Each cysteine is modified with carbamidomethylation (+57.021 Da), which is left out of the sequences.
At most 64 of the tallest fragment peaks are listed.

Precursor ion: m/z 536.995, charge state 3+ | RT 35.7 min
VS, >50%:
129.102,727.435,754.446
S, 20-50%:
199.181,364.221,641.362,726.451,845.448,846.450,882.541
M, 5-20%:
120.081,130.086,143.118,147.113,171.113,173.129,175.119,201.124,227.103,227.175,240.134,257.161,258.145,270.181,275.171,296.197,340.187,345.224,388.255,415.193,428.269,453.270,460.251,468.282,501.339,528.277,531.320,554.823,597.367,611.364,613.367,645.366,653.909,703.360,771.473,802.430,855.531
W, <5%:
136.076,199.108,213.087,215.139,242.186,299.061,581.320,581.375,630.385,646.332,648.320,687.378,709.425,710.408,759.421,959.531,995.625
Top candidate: REELLIKPEILQK
Confidence in the match: 99%
Chemical formula: C73H129N19O21
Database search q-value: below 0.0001
Protein match: Transcription termination factor Rho (rho, A0AAE5ZEC5)
Residues: 367-379
Taxon: Cupriavidus necator
Precursor neutral mass: 1607.963 Da
Stretches of unproven order: R1-E3
Explained peaks: 129.102 y(1)-H2O, 130.086 y(1)-NH3, 147.113 y(1), 199.108 int. PE-CO, 199.181 int. LL-CO, 227.103 int. PE, 227.175 int. LL, 242.186 int. IK, 257.161 y(2)-H2O, 258.145 y(2)-NH3, 275.171 y(2), 340.187 int. PEI, 364.221 y(6)^2, 388.255 y(3), 415.193 b(3), 428.269 y(7)^2, 453.270 int. PEIL, 468.282 int. IKPE, 501.339 y(4), 528.277 b(4), 531.320 precursor-NH3^3, 554.823 b(9)^2, 611.364 b(10)^2, 613.367 a(5), 630.385 y(5), 641.362 b(5), 653.909 y(11)-NH3^2, 709.425 y(6)-H2O, 710.408 y(6)-NH3, 726.451 a(6), 727.435 y(6), 754.446 b(6), 855.531 y(7), 882.541 b(7)

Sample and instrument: Taxonomy: Cupriavidus necator H16. Recorded for this sample: strain: H16 (DSM 428); genome: GCA_000009285.2; material: whole cells; setting: chemostat steady state; medium: minimal medium, ammonium limitation (fructose carbon source); dilution rate: 0.20 per hour. Proteolysis: trypsin. Instrument = Q Exactive HF; fragmentation = HCD.